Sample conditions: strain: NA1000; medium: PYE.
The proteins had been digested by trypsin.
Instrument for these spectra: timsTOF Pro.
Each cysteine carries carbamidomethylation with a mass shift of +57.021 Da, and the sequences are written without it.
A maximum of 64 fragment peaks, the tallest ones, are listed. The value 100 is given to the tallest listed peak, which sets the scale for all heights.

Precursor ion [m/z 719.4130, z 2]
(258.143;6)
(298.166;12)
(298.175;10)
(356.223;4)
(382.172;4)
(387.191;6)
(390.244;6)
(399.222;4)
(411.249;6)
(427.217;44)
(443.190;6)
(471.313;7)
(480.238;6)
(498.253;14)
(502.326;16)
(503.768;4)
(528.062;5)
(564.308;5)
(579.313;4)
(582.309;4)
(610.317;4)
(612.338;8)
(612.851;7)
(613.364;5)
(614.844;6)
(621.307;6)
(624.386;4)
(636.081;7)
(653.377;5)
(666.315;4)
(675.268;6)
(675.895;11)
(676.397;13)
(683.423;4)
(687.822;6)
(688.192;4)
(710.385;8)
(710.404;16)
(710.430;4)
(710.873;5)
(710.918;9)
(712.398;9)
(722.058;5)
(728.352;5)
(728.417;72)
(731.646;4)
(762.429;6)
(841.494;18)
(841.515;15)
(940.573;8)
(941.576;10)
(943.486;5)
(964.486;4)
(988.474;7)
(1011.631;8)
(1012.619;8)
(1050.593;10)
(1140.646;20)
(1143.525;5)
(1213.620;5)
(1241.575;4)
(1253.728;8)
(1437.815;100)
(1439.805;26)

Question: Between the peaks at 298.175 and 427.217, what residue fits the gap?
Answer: The step is 129.042; glutamate (E) has residue mass 129.043 and matches it.

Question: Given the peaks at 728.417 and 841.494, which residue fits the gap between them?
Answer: Spacing 113.077 -> leucine or isoleucine (L/I), residue mass 113.084.

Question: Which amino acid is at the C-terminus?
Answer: K = lysine.

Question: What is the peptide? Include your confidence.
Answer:
1. SPLEAVLPELLEK (confidence 99%)

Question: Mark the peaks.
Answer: 258.143: y2-H2O | 298.175: b3 | 399.222: a4 | 427.217: b4 | 480.238: b5-H2O | 498.253: b5 | 502.326: y4 | 579.313: b6-H2O | 582.309: internal-PELLE | 675.895: y12^2 | 676.397: y12^2 isotope | 710.404: b7 | 728.417: y6 | 841.494: y7 | 940.573: y8 | 1140.646: y10 | 1253.728: y11 | 1437.815: precursor

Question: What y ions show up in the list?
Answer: y4, y6, y7, y8, y10, y11 and y12.

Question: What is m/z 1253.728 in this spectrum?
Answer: The m/z 1253.728 peak is y11, meaning the last 11 residues (LEAVLPELLEK), charge 1+.

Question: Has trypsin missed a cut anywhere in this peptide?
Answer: No, none.